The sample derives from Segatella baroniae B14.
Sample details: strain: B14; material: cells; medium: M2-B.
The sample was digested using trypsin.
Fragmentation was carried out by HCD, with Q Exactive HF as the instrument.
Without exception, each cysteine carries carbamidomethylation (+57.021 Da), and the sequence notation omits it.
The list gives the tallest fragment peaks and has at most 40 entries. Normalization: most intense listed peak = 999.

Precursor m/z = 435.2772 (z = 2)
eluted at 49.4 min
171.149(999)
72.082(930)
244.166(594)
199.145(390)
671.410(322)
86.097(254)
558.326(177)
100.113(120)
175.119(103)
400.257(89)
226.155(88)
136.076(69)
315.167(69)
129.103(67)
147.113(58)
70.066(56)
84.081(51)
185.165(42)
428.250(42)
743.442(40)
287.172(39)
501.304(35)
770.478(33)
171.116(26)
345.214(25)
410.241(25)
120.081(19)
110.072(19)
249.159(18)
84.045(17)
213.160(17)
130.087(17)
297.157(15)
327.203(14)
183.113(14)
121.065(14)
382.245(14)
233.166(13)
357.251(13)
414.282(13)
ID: VVLGSGLPK
Match probability: 99%
Modifications: none; Theoretical neutral mass: 868.5382 Da; Mass error: +1.9 ppm; Intensity explained: 85%; Backbone bonds with an ion: 7 of 8; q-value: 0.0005; Protein match: TonB-dependent outer membrane receptor (PBR_0340, D8DXZ1); Protein positions: 886-894; Neutral mass: 868.540 Da; Stretches of unproven order: S5-G6
Ion assignments: 147.113: y_1, 244.166: y_2, 357.251: y_3, 501.304: y_5, 558.326: y_6, 671.410: y_7, 770.478: y_8, 199.145: b_2, 129.103: y_1-18, 130.087: y_1-17, 226.155: y_2-18, 327.203: y_7-18(2+), 171.149: a_2, 185.165: VL-28 internal, 213.160: VL internal, 315.167: LGSG internal, 70.066: Imm-P, 72.082: Imm-V, 84.081: Imm-K-17, 86.097: Imm-L/I